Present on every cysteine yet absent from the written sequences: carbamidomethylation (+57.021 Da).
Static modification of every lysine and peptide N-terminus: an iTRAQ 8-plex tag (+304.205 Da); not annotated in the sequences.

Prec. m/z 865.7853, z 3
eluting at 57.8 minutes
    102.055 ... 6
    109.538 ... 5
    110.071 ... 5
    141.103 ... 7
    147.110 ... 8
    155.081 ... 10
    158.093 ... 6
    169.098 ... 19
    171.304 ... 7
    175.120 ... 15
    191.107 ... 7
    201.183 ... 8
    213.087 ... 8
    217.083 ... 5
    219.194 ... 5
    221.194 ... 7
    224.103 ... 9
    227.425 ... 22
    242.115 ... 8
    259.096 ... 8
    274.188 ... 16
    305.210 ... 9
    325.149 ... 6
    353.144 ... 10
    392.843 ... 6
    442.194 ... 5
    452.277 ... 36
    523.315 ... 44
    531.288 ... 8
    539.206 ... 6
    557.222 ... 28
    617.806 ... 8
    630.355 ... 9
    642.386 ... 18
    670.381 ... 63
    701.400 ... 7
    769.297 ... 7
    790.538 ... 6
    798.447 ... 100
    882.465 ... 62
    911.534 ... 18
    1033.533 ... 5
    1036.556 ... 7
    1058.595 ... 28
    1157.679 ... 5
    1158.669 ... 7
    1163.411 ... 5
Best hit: FAFPDPGSEADVFIPAVQEVR
How sure: 99%
Precursor mass error: +0.7 ppm
Explained intensity: 79%
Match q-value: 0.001
Protein match: AHNAK nucleoprotein 2 (AHNAK2, A0A452EAM6)
Residues: 3456-3476
Order not shown by the fragments: P4-D5, P6-G7, S8-D11, Q18-E19
Peak annotations: y1 175.120 | y2 274.188 | y4 531.288 | y5 630.355 | y6 701.400 | y7 798.447 | y8 911.534 | y9 1058.595 | y10 1157.679 | b1 452.277 | b2 523.315 | b3 670.381 | b5 882.465 | b7 1036.556 | y1-NH3 158.093 | a3 642.386 | internal-PA-CO 141.103 | internal-PG 155.081 | internal-PA 169.098 | internal-PD 213.087 | internal-SE 217.083 | internal-PGS-H2O 224.103 | internal-PGS 242.115 | internal-PGSEA 442.194 | internal-PGSEAD 557.222 | immonium E 102.055 | intact tag 305.210

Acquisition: Sample: Capra hircus. Sample details: strain: Anhui white goat; material: ovary; itraq mix: prepubertal and pubertal ovaries. Digest: trypsin. MS/MS acquired on Q Exactive HF.